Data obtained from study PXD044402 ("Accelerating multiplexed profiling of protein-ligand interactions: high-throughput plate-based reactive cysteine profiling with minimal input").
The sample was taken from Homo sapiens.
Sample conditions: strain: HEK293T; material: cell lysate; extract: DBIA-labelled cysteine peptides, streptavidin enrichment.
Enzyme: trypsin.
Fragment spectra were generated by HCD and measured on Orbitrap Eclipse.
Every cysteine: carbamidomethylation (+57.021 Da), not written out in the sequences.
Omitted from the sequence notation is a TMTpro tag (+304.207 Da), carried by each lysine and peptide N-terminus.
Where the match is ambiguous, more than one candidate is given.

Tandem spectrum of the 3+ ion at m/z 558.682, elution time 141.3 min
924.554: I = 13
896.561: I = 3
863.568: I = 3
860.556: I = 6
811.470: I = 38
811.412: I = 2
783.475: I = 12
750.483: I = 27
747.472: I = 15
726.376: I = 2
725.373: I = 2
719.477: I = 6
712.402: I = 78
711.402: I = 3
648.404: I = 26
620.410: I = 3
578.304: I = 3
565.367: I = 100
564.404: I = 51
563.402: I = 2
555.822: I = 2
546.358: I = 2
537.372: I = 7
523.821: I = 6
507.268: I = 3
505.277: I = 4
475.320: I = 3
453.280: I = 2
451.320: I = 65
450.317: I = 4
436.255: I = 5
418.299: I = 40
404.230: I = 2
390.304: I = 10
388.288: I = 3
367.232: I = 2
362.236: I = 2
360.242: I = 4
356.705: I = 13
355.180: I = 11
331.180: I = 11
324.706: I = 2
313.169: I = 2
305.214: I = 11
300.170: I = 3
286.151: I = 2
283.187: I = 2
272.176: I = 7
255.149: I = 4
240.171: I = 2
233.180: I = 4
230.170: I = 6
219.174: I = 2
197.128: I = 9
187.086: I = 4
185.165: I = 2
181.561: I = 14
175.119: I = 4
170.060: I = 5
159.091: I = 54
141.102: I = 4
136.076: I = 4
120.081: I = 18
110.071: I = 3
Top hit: LFM(ox)VLWLK
Chance of being right: 0.99
PTMs: oxidation on M3
Formula: C70[13C]14H134N12[15N]4O16S
Calculated mass: 1673.0236 Da
Matched intensity: 78%
Backbone bonds with an ion: 7 of 7
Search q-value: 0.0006
Protein match: Chloride intracellular channel protein 1 (CLIC1, O00299)
Residues: 30-37
Protein's organism: Homo sapiens
Observed mass: 1673.024 Da
Marked peaks: y1 = 451.32 | y2 = 564.40 | y3 = 750.48 | y4 = 863.57 | b1 = 418.30 | b2 = 565.37 | b3 = 712.40 | b4 = 811.47 | b5 = 924.55 | y3-NH3++ = 367.23 | b3-CH4SO = 648.40 | b4-CH4SO = 747.47 | b5-CH4SO = 860.56 | a1 = 390.30 | a2 = 537.37 | a4 = 783.48 | a5 = 896.56 | internal LW-CO = 272.18 | internal LW = 300.17 | internal FM(ox)VL = 507.27 | imm F = 120.08 | imm W = 159.09 | intact tag = 305.21